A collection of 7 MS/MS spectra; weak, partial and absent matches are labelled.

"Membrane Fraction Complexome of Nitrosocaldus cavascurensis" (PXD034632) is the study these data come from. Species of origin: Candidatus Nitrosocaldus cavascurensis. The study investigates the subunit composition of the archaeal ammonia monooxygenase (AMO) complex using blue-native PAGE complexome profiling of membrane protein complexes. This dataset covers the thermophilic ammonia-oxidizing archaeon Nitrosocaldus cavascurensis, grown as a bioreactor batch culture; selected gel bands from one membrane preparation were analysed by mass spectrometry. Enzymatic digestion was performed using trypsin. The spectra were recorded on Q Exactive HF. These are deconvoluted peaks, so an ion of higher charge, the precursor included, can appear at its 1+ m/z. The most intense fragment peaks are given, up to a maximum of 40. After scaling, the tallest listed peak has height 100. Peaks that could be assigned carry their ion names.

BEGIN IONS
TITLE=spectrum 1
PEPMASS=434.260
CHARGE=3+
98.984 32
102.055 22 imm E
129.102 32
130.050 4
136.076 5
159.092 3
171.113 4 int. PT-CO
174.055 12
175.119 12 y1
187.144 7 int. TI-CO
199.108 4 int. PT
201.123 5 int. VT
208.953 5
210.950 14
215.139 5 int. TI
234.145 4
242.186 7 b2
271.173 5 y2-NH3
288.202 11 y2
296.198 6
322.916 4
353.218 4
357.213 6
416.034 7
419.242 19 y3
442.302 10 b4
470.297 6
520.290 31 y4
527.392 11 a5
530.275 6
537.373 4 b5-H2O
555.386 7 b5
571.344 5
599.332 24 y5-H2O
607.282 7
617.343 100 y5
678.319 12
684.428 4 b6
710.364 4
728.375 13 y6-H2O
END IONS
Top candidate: LKVTIEPTMLR (confident, 99%)

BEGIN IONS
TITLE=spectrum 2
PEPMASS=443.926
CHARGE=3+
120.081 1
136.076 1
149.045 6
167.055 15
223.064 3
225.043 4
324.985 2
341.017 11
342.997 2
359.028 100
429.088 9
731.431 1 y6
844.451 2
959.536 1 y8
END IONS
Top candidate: IGSLDIDLEKVK (tentative, 60%)

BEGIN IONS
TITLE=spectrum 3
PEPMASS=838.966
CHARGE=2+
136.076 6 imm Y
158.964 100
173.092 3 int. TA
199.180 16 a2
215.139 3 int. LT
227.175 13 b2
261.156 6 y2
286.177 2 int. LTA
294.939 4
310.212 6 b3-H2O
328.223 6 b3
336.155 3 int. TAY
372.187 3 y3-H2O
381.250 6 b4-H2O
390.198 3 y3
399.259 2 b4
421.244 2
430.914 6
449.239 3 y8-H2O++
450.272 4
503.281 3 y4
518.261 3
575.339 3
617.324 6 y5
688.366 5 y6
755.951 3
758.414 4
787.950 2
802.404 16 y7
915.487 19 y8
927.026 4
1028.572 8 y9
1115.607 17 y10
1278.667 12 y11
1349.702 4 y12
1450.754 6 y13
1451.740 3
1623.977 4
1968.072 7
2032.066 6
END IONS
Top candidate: ILTAYSILNANLENK (confident, 99%)

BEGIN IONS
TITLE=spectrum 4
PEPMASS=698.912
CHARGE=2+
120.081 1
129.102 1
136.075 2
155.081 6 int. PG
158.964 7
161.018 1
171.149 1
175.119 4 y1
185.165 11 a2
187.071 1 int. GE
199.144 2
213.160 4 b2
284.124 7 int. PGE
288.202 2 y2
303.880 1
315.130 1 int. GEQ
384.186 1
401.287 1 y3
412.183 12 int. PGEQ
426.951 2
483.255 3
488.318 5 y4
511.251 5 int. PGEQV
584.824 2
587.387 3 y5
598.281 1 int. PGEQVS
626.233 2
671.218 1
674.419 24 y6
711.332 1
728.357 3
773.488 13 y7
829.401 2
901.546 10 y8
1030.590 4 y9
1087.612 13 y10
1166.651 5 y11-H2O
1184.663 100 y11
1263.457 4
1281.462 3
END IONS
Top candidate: LVPGEQVSVSILR (confident, 99%)

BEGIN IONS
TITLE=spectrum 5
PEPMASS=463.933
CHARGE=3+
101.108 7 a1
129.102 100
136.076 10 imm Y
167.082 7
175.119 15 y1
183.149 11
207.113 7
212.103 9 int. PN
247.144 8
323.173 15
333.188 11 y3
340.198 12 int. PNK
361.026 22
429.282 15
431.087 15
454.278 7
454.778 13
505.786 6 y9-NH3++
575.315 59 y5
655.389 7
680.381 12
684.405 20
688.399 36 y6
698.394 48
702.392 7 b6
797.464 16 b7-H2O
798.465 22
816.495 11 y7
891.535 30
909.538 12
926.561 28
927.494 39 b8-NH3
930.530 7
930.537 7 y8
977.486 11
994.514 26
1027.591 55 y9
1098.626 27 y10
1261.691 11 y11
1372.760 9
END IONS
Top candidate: KYAPNKLELASR (confident, 99%)

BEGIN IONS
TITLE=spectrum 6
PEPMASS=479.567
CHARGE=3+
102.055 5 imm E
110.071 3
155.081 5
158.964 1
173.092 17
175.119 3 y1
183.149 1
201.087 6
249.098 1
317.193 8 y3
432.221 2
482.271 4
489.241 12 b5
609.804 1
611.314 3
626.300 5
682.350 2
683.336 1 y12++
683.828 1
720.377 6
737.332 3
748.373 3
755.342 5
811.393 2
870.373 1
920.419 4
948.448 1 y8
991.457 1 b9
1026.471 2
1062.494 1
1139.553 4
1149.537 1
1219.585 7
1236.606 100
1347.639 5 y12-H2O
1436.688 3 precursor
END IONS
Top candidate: AMTGKEIMEEAAR (leaning, 75%); alternatively ATMGKEIMEEAAR (doubtful, 15%)

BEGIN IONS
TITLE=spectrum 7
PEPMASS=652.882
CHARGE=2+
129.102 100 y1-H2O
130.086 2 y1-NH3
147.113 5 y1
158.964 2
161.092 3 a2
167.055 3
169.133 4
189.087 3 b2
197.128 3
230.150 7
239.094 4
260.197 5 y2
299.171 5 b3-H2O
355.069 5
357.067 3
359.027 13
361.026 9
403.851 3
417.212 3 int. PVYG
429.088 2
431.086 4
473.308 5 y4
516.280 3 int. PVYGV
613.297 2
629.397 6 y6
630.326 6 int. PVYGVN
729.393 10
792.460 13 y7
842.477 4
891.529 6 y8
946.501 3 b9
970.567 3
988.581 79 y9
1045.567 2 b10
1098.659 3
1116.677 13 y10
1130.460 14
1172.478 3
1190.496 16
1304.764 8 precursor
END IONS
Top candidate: STKPVYGVNVLK (confident, 99%)